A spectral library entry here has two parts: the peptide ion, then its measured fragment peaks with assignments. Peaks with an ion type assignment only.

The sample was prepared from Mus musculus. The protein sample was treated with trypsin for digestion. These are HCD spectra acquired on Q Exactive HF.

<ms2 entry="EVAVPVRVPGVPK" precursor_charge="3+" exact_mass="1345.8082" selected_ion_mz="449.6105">
<moz>101.108 102.056 129.103 130.086 147.113 201.124 211.107 226.155 229.118 244.166 254.149 282.145 452.297 474.803 497.306 524.337 559.858 606.372 752.473 948.597</moz>
<intensity>4 10 35 5 19 39 6 24 6 97 5 17 6 100 4 5 11 12 3 15</intensity>
<ann>"immonium K" "a1" "y1-H2O" "y1-NH3" "y1" "a2" "b2-H2O" "y2-H2O" "b2" "y2" "internal-VPG" "b3-H2O" "internal-VPVR" "y9++" "y5" "y10++" "y11++" "internal-PVRVPG" "y7" "y9"</ann>
</ms2>
Confidence in the match: 0.99

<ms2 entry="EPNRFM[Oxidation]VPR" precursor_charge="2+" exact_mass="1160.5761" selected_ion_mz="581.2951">
<moz>84.045 102.055 112.087 175.119 255.144 272.172 371.241 454.277 459.736 484.775 516.777 549.296 572.290 572.785 665.347 826.418</moz>
<intensity>2 1 2 7 9 8 3 2 2 33 25 100 16 11 2 2</intensity>
<ann>"immonium E-H2O" "a1" "immonium R-NH3" "y1" "y2-NH3" "y2" "y3" "y4-CH4SO" "y7-NH3++" "y8-CH4SO++" "y8++" "precursor-CH4SO++" "precursor-H2O++" "precursor-NH3++" "y5" "b7-CH4SO"</ann>
</ms2>
Confidence in the match: 0.99

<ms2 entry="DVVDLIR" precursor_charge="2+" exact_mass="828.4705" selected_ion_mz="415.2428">
<moz>72.081 86.097 88.040 158.092 175.119 187.108 201.124 215.103 229.118 271.176 288.202 328.187 384.263 401.287 516.315 615.383</moz>
<intensity>23 10 2 1 9 100 1 27 2 3 4 3 1 22 21 32</intensity>
<ann>"immonium V" "immonium L/I" "a1" "y1-NH3" "y1" "a2" "internal-DL-CO" "b2" "internal-DL" "y2-NH3" "y2" "internal-VDL" "y3-NH3" "y3" "y4" "y5"</ann>
</ms2>
Confidence in the match: 0.99

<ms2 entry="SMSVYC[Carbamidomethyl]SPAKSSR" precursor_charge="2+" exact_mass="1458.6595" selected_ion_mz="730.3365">
<moz>104.055 136.076 159.113 175.119 187.107 191.085 219.079 262.150 288.100 306.111 324.102 349.184 350.172 387.169 405.183 446.719 477.275 528.250 577.783 621.300 645.366 732.398 892.429 1055.492 1154.560 1241.588</moz>
<intensity>4 8 8 11 6 28 32 4 41 37 6 11 5 33 8 5 6 30 11 28 41 49 74 100 14 33</intensity>
<ann>"immonium M" "immonium Y" "internal-SV-CO" "y1" "internal-SV" "a2" "b2" "y2" "b3-H2O" "b3" "internal-YC[Carbamidomethyl]" "y3" "internal-SVY" "b4-H2O" "b4" "y8++" "y4" "y9++" "y10++" "y11++" "y6" "y7" "y8" "y9" "y10" "y11"</ann>
</ms2>
Confidence in the match: 0.99